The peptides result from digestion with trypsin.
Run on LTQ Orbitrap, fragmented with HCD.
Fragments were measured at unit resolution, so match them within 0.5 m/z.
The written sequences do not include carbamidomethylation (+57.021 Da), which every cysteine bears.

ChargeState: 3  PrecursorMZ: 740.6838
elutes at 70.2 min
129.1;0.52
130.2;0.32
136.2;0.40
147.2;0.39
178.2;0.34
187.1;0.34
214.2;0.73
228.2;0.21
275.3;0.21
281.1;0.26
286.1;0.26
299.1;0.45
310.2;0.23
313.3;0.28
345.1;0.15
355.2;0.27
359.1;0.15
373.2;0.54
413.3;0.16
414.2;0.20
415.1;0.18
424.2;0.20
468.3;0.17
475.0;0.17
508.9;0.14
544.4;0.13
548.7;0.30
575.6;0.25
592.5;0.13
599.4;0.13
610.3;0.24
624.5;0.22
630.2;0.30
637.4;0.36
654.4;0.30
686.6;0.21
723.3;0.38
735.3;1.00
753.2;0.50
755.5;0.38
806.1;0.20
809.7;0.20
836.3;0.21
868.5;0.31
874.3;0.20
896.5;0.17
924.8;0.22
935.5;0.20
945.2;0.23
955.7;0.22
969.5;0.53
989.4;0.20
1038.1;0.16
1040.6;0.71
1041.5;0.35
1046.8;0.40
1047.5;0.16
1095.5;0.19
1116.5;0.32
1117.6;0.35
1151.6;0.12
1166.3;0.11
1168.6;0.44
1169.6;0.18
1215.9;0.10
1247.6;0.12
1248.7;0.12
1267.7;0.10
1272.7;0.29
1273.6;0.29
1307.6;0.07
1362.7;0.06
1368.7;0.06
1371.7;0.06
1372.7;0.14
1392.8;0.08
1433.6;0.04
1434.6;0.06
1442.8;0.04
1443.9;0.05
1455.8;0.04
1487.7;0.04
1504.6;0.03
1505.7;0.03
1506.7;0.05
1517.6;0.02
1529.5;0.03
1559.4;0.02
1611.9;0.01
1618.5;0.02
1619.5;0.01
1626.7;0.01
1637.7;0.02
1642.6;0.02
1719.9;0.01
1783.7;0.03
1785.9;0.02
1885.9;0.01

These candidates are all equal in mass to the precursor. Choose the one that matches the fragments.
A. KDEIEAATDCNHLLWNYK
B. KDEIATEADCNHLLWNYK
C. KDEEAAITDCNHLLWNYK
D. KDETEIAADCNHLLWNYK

Final answer: D, KDETEIAADCNHLLWNYK.

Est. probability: 99%
Identified fragments:
147.2	y1
310.2	y2
424.2	y3
610.3	y4
723.3	y5
836.3	y6
544.4	y8++
1362.7	y10
1433.6	y11
1504.6	y12
753.2	y12++
809.7	y13++
874.3	y14++
924.8	y15++
989.4	y16++
1046.8	y17++
373.2	b3
187.1	b3++
359.1	b6++
806.1	b14++
129.1	y1-H2O
1487.7	y12-NH3
355.2	b3-H2O
345.1	a3
624.5	b11++ or y9++
1247.6	y9 or b11
136.2	immonium Y